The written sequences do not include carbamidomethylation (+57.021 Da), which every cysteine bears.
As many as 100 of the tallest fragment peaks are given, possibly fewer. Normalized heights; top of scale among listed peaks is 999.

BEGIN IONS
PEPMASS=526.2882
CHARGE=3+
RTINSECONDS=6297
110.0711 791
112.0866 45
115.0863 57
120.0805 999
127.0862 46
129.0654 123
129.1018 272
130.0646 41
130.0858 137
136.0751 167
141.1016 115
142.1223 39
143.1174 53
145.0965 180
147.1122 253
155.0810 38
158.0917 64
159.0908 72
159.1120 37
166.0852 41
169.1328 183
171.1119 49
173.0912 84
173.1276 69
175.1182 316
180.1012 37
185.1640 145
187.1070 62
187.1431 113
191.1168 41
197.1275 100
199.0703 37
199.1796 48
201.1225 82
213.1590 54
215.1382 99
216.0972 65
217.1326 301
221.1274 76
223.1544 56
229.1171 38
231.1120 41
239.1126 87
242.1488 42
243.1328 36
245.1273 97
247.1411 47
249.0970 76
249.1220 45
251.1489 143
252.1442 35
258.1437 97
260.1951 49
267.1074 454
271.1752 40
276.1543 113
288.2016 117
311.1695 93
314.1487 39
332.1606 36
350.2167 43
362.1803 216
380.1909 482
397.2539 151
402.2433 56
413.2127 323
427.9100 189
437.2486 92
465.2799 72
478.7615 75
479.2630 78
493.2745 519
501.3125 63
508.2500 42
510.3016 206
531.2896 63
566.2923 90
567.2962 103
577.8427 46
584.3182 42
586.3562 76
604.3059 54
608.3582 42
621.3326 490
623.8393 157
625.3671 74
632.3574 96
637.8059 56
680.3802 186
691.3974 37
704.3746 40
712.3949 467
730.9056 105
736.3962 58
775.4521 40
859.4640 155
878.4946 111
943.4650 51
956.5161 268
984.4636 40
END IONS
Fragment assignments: [(120.0805, "Imm-F"), (110.0711, "Imm-H"), (493.2745, "b4"), (621.3326, "b5"), (380.1909, "b3"), (712.3949, "y6"), (267.1074, "b2"), (413.2127, "y3"), (217.1326, "PF-28 internal"), (129.1018, "y1-18"), (956.5161, "y8"), (147.1122, "y1"), (362.1803, "b3-18"), (859.4640, "y7"), (185.1640, "VL-28 internal"), (251.1489, "LH internal"), (130.0858, "y1-17"), (276.1543, "y2"), (215.1382, "EL-28 internal"), (245.1273, "PF internal"), (258.1437, "y2-18"), (311.1695, "b5^2+"), (437.2486, "SVLH internal"), (239.1126, "a2"), (479.2630, "VLHE internal"), (249.0970, "b2-18"), (478.7615, "y8^2+"), (625.3671, "y5"), (465.2799, "a4"), (187.1070, "SV internal"), (223.1544, "LH-28 internal"), (213.1590, "VL internal"), (604.3059, "b5-17"), (247.1411, "b4^2+"), (350.2167, "VLH internal"), (242.1488, "LQ internal"), (314.1487, "PFS-18 internal"), (159.1120, "SV-28 internal"), (243.1328, "EL internal"), (332.1606, "PFS internal")]
Interpretation: HELLQPFSVLHEK
Conf.: 99%
Modified residues: none; Elemental formula: C73H113N19O20; Theoretical neutral mass: 1575.8409 Da; Precursor mass error: +1.2 ppm; Share of listed intensity explained: 62%; Bond coverage: 10 of 12; Source protein: Proliferation-associated 2G4, a (PA2G4, A0A671WCM6); Protein positions: 297-309; Observed mass: 1575.843 Da

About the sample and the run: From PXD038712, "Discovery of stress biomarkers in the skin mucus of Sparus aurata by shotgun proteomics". The sample is from Sparus aurata. The sample: material: skin mucus; treatment: hypoxia. The proteins were cleaved with trypsin. The spectra were recorded on Q Exactive.